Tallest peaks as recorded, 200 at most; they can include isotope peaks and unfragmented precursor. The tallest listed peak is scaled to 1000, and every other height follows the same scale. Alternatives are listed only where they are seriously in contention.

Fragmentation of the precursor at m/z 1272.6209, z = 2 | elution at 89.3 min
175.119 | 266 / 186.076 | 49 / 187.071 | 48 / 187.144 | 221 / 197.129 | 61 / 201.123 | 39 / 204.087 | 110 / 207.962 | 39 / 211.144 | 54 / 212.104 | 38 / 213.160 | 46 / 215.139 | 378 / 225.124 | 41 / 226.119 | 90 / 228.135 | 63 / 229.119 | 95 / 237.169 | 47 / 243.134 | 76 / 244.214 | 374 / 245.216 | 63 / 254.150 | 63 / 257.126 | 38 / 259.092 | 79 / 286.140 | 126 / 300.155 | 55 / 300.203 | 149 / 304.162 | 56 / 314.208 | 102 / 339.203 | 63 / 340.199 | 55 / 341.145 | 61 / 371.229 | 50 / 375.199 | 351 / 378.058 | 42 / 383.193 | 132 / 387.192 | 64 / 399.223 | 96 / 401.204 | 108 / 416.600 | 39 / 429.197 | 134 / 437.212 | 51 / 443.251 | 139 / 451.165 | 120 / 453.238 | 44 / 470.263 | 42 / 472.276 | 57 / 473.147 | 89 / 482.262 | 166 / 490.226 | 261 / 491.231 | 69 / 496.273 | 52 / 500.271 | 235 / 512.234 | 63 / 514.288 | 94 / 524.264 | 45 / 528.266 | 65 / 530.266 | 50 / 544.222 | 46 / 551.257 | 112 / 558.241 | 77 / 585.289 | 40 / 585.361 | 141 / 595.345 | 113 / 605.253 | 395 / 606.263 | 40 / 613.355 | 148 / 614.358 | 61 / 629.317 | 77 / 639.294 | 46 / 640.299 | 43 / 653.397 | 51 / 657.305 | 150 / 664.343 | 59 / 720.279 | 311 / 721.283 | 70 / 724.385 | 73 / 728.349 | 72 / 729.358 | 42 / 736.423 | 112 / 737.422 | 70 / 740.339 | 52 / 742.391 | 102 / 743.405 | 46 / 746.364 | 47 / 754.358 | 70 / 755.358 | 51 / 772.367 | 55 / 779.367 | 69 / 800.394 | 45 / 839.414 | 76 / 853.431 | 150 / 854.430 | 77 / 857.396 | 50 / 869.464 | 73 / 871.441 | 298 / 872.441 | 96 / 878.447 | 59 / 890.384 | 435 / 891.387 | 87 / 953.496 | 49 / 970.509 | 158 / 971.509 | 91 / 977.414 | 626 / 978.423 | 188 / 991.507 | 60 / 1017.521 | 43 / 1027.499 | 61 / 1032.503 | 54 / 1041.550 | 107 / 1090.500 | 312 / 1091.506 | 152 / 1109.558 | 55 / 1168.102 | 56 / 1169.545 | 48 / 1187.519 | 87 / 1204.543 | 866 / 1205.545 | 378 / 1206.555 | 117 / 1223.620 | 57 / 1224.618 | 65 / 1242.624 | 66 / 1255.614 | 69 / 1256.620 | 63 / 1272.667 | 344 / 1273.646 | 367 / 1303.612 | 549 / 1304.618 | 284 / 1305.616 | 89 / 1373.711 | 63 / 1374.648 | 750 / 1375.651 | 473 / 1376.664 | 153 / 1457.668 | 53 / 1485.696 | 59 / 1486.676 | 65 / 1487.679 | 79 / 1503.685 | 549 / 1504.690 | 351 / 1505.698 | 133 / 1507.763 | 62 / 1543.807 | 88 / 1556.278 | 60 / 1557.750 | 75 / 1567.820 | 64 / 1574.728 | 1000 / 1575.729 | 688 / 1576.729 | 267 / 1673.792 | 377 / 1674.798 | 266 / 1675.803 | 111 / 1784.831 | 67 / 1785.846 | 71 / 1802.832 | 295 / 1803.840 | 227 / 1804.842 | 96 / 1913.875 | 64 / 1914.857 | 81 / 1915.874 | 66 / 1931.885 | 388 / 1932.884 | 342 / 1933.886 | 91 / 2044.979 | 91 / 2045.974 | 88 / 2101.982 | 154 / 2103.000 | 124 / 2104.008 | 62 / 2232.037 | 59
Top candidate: TLVEGIEEVAEAVNLSGIDDDAER
Confidence: 99%
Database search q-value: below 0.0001; Source protein: I/LWEQ domain protein (EHI_003930, C4M9B6); Location: 741-764; Organism: Entamoeba histolytica; Order not shown by the fragments: T1-L2, G17-I18
Assigned peaks: y1 175.119; int(EG) 187.071; a2 187.144; b2-H2O 197.129; int(LS) 201.123; int(LV) 213.160; b2 215.139; int(IE-H2O) 225.124; int(NL) 228.135; int(VE) 229.119; int(IE) 243.134; int(EE) 259.092; int(VEG) 286.140; int(EGI) 300.155; y2 304.162; b3 314.208; int(LSGI) 371.229; y3 375.199; int(LVEG) 399.223; int(EGIE) 429.197; b4 443.251; a5 472.276; b5-H2O 482.262; y4 490.226; y4+i 491.231; b5 500.271; a6 585.361; b6-H2O 595.345; y5 605.253; b6 613.355; b6+i 614.358; y6 720.279; y6+i 721.283; b7-H2O 724.385; b7 742.391; b8-H2O 853.431; b8-H2O+i 854.430; b8 871.441; b8+i 872.441; y8 890.384; y8+i 891.387; b9 970.509; b9+i 971.509; y9 977.414; y9+i 978.423; b10 1041.550; y10 1090.500; y10+i 1091.506; y11-NH3 1187.519; y11 1204.543; y11+i 1205.545; y11+2i 1206.555; b12-H2O 1223.620; b12-H2O+i 1224.618; y12 1303.612; y12+i 1304.618; y12+2i 1305.616; y13 1374.648; y13+i 1375.651; y13+2i 1376.664; y14-NH3 1486.676; y14-NH3+i 1487.679; y14 1503.685; y14+i 1504.690; y14+2i 1505.698; b15 1567.820; y15 1574.728; y15+i 1575.729; y15+2i 1576.729; y16 1673.792; y16+i 1674.798; y16+2i 1675.803; y17-H2O 1784.831; y17-H2O+i 1785.846; y17 1802.832; y17+i 1803.840; y17+2i 1804.842; y18-H2O 1913.875; y18 1931.885; y18+i 1932.884; y18+2i 1933.886; y19 2044.979; y19+i 2045.974; y20 2101.982; y20+i 2103.000; y20+2i 2104.008

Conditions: Sample origin: Entamoeba histolytica HM-1:IMSS. The sample was digested using trypsin. Source instrument: Orbitrap Fusion Lumos.